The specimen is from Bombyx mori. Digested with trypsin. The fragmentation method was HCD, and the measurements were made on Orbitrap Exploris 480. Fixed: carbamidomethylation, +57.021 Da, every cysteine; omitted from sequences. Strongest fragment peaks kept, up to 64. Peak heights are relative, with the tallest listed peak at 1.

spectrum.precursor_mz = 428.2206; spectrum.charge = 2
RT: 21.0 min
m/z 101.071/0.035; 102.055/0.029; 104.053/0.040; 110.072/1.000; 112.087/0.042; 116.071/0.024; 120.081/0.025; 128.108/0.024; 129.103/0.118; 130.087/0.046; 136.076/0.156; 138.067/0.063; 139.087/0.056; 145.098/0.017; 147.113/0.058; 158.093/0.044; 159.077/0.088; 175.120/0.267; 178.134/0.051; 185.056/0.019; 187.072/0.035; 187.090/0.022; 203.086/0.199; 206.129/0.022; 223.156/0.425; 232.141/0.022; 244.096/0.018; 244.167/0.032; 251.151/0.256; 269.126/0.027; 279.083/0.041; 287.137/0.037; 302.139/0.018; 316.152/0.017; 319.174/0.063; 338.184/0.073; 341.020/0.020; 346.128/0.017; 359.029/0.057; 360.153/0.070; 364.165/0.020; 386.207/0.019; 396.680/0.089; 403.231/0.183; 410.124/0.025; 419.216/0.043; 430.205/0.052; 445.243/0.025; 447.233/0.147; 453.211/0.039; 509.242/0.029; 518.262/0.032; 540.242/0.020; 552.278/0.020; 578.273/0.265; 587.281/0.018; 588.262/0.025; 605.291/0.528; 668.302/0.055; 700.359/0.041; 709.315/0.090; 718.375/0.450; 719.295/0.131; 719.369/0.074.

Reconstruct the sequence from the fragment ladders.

With m/z 428.2206 and charge 2+, the precursor has a neutral mass of 854.427 Da.

Start at 19.018 (water plus a proton) and follow the y series from the C-terminus:
y1 175.120: +156.102 = R
y3 403.231: +228.111 = a gap that could be D + L/I, or E + V, or M + P
y4 518.262: +115.031 = D
y5 605.291: +87.029 = S
y6 718.375: +113.084 = L/I
Interval from the last y ion to the full peptide (MH+): 137.06 = H

With a proton (1.007) as the starting point, the b ladder from the N-terminus reads:
b2 251.151: +250.144 = a gap that could be H + L/I
b3 338.184: +87.033 = S
b4 453.211: +115.027 = D
b5 552.278: +99.067 = V
Interval from the last b ion to the full peptide (MH+ less H2O): 285.15 = a gap that could be E + R, or V + W

Joining the ladders at b 552.278 and y 175.120: 129.04 = E

The spectrum matches HLSDVER, whose calculated mass is 854.425 Da. The ladders do not distinguish L from I.

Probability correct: 99%
Explained peaks: 175.120 -> y1 | 403.231 -> y3 | 518.262 -> y4 | 605.291 -> y5 | 718.375 -> y6 | 251.151 -> b2 | 338.184 -> b3 | 453.211 -> b4 | 552.278 -> b5 | 158.093 -> y1-NH3 | 287.137 -> y2-NH3 | 386.207 -> y3-NH3 | 587.281 -> y5-H2O | 588.262 -> y5-NH3 | 700.359 -> y6-H2O | 223.156 -> a2 | 419.216 -> precursor-H2O²⁺ | 316.152 -> internal LSD | 102.055 -> Imm-E | 110.072 -> Imm-H | 112.087 -> Imm-R-NH3
Likely also present: M[+15.9949]MMQSGR (2+, m/z 428.68): 232.141 -> y2 | 279.083 -> b2 | 319.174 -> y3 | 410.124 -> b3 | 447.233 -> y4 | 578.273 -> y5 | 709.315 -> y6